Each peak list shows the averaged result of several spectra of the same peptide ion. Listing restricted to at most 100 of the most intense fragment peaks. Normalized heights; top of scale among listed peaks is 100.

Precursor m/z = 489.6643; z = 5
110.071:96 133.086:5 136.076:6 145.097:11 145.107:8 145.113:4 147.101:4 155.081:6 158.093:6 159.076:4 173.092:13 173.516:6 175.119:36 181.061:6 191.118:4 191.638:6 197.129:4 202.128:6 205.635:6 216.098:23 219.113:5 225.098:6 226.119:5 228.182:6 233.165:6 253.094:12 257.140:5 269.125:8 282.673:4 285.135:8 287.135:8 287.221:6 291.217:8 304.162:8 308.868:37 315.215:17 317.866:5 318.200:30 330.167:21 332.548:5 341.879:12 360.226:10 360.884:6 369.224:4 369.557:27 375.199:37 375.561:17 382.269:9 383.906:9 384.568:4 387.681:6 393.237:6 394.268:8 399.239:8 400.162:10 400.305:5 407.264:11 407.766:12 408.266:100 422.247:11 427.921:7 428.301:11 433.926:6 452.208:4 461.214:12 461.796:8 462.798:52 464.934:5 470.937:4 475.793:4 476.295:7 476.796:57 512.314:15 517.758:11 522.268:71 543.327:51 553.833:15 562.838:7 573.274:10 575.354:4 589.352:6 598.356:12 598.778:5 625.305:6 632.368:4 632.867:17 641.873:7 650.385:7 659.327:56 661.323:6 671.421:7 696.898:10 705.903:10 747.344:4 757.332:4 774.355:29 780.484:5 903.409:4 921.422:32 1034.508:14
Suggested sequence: (+144.10)-GLLDK(+144.10)HATASQLFDHFAER (almost certain)
Modified residues: an iTRAQ 4-plex tag on the N-terminus and an iTRAQ 4-plex tag on K5
Matched intensity: 73%
Residues the ladder does not order: none
Marked peaks: 175.119 y1, 304.162 y2, 375.199 y3, 522.268 y4, 659.327 y5, 330.167 y5^2, 774.355 y6, 387.681 y6^2, 921.422 y7, 461.214 y7^2, 1034.508 y8, 517.758 y8^2, 625.305 y10^2, 202.128 b1, 315.215 b2, 428.301 b3, 543.327 b4, 408.266 b5^2, 476.796 b6^2, 318.200 b6^3, 512.314 b7^2, 341.879 b7^3, 562.838 b8^2, 375.561 b8^3, 598.356 b9^2, 399.239 b9^3, 641.873 b10^2, 705.903 b11^2, 470.937 b11^3, 158.093 y1-NH3, 287.135 y2-NH3, 757.332 y6-NH3, 903.409 y7-H2O, 452.208 y7-H2O^2, 573.274 y9-NH3^2, 553.833 b8-H2O^2, 589.352 b9-H2O^2, 632.867 b10-H2O^2, 696.898 b11-H2O^2, 287.221 a2, 400.305 a3, 145.097 int(AT-CO), 155.081 int(AT-H2O), 159.076 int(AS), 173.092 int(AT), 191.118 int(FA-CO), 216.098 int(SQ), 219.113 int(FA), 225.098 int(DH-CO), 253.094 int(DH), 257.140 int(HF-CO), 285.135 int(HF), 400.162 int(FDH), 110.071 imm(H), 145.107 intact tag

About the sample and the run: Source organism: Plasmodium falciparum. Tandem mass spectra were obtained by HCD.